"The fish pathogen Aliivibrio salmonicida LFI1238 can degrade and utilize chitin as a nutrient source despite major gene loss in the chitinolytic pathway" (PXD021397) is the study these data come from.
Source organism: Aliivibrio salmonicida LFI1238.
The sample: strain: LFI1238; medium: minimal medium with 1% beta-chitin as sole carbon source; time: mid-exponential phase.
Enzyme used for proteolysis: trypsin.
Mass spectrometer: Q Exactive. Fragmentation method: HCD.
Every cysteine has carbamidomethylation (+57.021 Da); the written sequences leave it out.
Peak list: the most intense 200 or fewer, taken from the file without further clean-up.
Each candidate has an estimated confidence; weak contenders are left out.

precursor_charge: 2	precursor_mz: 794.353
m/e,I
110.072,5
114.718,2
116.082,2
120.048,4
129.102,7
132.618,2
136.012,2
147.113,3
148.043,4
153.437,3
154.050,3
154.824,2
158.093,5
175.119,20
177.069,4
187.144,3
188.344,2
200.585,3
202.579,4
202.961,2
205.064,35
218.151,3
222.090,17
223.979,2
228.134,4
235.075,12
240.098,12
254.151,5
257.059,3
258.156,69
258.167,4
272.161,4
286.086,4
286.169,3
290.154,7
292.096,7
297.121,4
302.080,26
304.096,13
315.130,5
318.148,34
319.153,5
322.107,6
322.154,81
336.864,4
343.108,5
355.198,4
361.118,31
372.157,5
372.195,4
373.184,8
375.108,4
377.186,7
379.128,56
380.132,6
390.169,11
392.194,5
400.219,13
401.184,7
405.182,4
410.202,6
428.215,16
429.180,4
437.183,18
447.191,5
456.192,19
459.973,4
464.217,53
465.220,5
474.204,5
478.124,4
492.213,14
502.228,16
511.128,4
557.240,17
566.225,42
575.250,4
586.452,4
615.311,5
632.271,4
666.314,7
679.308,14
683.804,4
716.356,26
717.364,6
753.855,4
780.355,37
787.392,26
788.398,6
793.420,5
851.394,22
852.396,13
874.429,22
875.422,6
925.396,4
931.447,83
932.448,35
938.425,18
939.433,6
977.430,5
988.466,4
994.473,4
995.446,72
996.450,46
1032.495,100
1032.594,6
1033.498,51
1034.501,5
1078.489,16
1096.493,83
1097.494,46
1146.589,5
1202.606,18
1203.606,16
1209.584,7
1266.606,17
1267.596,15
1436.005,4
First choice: SSM(ox)GLTGSATIEDM(ox)R
How sure: 99%
Formula: C61H106N18O27S2
Share of listed intensity explained: 80%
Cleavages seen: 12 of 14
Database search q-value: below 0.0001
Species: Aliivibrio salmonicida
Measured neutral mass: 1586.691 Da
Order taken from the database: S1-M3
What each peak is: y1-NH3 (158.093); y1 (175.119); int(M(ox)G-CO) (177.069); int(M(ox)G) (205.064); int(SM(ox)) (235.075); int(GLT-H2O) (254.151); y2-CH4SO (258.156); int(GLT) (272.161); int(SM(ox)G) (292.096); b3-H2O (304.096); b4-CH4SO (315.130); int(M(ox)GL) (318.148); int(M(ox)GL) iso1 (319.153); b3 (322.107); y2 (322.154); b4-H2O (361.118); y3-CH4SO (373.184); b4 (379.128); b4 iso1 (380.132); int(SM(ox)GL) (405.182); b5-CH4SO (428.215); y3 (437.183); a5 (464.217); a5 iso1 (465.220); b5-H2O (474.204); b5 (492.213); y4-CH4SO (502.228); y4 (566.225); b6-H2O (575.250); y5-CH4SO (615.311); b7-H2O (632.271); y5 (679.308); y6-CH4SO (716.356); y6-CH4SO iso1 (717.364); y6 (780.355); y7-CH4SO (787.392); y7-CH4SO iso1 (788.398); y7 (851.394); y7 iso1 (852.396); y8-CH4SO (874.429); y9-CH4SO (931.447); y9-CH4SO iso1 (932.448); y8 (938.425); y8 iso1 (939.433); y9-H2O (977.430); y9 (995.446); y9 iso1 (996.450); y10-CH4SO (1032.495); y10-CH4SO iso1 (1033.498); y10-CH4SO iso2 (1034.501); y10-H2O (1078.489); y10 (1096.493); y10 iso1 (1097.494); y12-CH4SO (1202.606); y12-CH4SO iso1 (1203.606); y11 (1209.584); y12 (1266.606)